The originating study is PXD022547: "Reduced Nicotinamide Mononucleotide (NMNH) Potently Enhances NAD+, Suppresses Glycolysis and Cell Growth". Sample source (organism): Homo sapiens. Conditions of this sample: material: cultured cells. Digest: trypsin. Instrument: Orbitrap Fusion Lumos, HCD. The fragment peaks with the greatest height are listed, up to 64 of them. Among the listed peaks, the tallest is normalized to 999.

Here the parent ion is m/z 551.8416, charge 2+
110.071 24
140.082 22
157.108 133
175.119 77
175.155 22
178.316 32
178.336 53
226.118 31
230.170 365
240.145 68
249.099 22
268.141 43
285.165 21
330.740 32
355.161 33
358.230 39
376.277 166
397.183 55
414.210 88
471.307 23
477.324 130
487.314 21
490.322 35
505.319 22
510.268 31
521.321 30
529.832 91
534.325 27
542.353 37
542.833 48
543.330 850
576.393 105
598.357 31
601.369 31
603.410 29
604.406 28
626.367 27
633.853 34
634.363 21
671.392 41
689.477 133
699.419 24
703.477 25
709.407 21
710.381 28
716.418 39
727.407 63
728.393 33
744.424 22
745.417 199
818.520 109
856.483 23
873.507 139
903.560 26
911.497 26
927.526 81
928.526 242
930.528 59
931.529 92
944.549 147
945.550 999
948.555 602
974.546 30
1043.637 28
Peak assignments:
* 376.277 = y1
* 477.324 = y2
* 576.393 = y3
* 689.477 = y4
* 818.520 = y5
* 285.165 = b2
* 414.210 = b3
* 626.367 = b5
* 727.407 = b6
* 268.141 = b2-17
* 397.183 = b3-17
* 510.268 = b4-17
* 709.407 = b6-18
* 710.381 = b6-17
* 699.419 = a6
* 542.833 = prec-18^2
* 543.330 = prec-17^2
* 230.170 = cleaved tag
Sequences that fit: {"RQELVTK[+229.1629]": "98%"}
Mods: a TMT 6/10/11-plex tag on K7; Chemical formula: C45[13C]4H88N13[15N]O14; Explained intensity: 37%; Source protein: Dolichyl-diphosphooligosaccharide--protein glycosyltransferase subunit 1 (RPN1, P04843); Residues: 593-599; Taxon: Homo sapiens; Order taken from the database: R1-Q2